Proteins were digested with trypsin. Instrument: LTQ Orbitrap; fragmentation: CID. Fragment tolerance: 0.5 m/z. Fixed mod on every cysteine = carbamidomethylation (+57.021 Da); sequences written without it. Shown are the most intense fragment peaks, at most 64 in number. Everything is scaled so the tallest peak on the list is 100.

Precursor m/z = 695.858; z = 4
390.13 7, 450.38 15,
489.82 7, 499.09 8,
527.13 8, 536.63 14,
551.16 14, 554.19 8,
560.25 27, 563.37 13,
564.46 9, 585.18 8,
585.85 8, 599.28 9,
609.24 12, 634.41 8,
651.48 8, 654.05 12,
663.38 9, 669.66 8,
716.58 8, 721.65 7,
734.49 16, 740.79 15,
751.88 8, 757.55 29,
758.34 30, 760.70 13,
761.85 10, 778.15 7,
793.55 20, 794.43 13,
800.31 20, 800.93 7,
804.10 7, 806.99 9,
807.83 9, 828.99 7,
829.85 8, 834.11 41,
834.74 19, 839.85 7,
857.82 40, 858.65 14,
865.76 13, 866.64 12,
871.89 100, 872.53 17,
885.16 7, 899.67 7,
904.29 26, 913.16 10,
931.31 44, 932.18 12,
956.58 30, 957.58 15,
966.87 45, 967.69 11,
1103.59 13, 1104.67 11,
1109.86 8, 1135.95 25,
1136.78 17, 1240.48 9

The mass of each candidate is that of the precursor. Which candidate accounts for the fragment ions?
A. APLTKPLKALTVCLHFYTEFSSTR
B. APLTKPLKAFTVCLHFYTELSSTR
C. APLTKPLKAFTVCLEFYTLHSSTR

(B)

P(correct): 99%
Marked peaks:
450.38  y4
560.25  b15+++
563.37  y5
585.18  b11++
634.41  b12++
721.65  b7
757.55  y12++ or y19+++
778.15  b20+++
793.55  y7
794.43  y7 M+1
800.31  y20+++
806.99  y13++ or b21+++
834.11  y21+++
839.85  b15++
857.82  y14++
871.89  y22+++
904.29  b16-H2O++ or y23+++
913.16  b16++
931.31  y15++
956.58  y8
957.58  y8 M+1
966.87  y16++
1103.59  y9
1104.67  y9 M+1
1109.86  b19++
1135.95  y19++